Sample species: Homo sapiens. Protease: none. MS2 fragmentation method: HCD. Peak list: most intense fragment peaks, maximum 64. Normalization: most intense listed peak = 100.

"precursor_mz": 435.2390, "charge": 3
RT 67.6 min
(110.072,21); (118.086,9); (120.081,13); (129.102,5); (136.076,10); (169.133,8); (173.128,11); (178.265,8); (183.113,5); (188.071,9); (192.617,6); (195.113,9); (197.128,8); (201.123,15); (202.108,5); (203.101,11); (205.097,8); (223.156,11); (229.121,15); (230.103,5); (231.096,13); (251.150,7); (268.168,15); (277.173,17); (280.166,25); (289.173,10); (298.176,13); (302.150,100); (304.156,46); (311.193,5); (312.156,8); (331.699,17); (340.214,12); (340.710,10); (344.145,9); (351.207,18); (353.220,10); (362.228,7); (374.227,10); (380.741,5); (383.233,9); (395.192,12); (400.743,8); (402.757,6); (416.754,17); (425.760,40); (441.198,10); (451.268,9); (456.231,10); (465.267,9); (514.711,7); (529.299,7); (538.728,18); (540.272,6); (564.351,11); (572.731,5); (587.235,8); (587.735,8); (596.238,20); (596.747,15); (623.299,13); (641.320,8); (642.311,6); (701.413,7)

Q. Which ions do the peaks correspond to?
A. y1 118.086; b2 251.150; b4 451.268; b5 564.351; b6 701.413; b6^2+ 351.207; b7^2+ 400.743; b8^2+ 465.267; b9^2+ 529.299; y2-H2O 229.121; a2 223.156; imm(H) 110.072

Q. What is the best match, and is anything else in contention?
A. HISLLHVEQEV
Estimated confidence: 0.99

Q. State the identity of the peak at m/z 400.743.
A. m/z 400.743 is due to b7^2+, that is, the first 7 residues (HISLLHV), charge 2+.

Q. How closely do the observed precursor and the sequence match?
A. The computed m/z is 435.2383; the error is therefore +1.5 ppm.

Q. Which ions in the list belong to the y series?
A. y1.

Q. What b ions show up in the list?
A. b2, b4, b5, b6, b7, b8 and b9.